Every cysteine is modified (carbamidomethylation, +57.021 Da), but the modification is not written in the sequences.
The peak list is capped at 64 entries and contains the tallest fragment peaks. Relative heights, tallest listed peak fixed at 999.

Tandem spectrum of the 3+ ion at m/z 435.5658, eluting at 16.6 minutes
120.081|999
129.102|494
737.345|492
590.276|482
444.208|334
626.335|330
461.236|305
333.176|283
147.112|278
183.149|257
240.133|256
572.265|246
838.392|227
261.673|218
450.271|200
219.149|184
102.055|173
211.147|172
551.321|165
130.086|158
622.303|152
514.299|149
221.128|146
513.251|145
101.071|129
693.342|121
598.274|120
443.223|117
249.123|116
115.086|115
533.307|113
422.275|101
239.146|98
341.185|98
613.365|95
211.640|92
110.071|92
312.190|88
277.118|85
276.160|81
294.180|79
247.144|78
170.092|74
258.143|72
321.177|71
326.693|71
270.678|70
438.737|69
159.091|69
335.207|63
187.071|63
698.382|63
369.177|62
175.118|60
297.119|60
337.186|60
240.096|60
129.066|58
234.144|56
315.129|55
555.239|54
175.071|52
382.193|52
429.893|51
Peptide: QKPITFEQGEK - 0.99
Modified residues: none | Molecular formula: C58H93N15O19 | Explained intensity: 63% | Bonds covered: 6 of 10 | From protein: Cdc42 homolog (NEZAVI_LOCUS5951, A0A9P0H5C3) | Residues: 134-144 | Neutral mass: 1303.676 Da
Annotation:
120.081|999 "b2-H2O^2"
129.102|494 "y1-H2O"
737.345|492 "y6"
590.276|482 "y5"
444.208|334 "y4-NH3"
626.335|330 "?"
461.236|305 "y4"
333.176|283 "y3"
147.112|278 "y1"
183.149|257 "?"
240.133|256 "b2-NH3"
572.265|246 "y5-H2O"
838.392|227 "y7"
261.673|218 "?"
450.271|200 "b4-NH3"
219.149|184 "?"
102.055|173 "Imm-E"
211.147|172 "?"
551.321|165 "b5-NH3"
130.086|158 "y1-NH3"
622.303|152 "?"
514.299|149 "?"
221.128|146 "TF-CO internal"
513.251|145 "?"
101.071|129 "a1"
693.342|121 "?"
598.274|120 "?"
443.223|117 "y4-H2O"
249.123|116 "TF internal"
115.086|115 "?"
533.307|113 "?"
422.275|101 "?"
239.146|98 "?"
341.185|98 "?"
613.365|95 "?"
211.640|92 "?"
110.071|92 "?"
312.190|88 "PIT internal"
277.118|85 "FE internal"
276.160|81 "?"
294.180|79 "PIT-H2O internal"
247.144|78 "?"
170.092|74 "?"
258.143|72 "y2-H2O"
321.177|71 "?"
326.693|71 "?"
270.678|70 "?"
438.737|69 "?"
159.091|69 "?"
335.207|63 "?"
187.071|63 "GE internal"
698.382|63 "b6-NH3"
369.177|62 "y6^2"
175.118|60 "?"
297.119|60 "EQG-H2O internal"
337.186|60 "b3-NH3"
240.096|60 "?"
129.066|58 "?"
234.144|56 "?"
315.129|55 "EQG internal"
555.239|54 "?"
175.071|52 "?"
382.193|52 "?"
429.893|51 "precursor-NH3^3"

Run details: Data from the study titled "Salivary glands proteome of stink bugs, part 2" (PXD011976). The sample originates from Nezara viridula. Proteolytic enzyme: trypsin. Acquisition was done on Q Exactive Plus.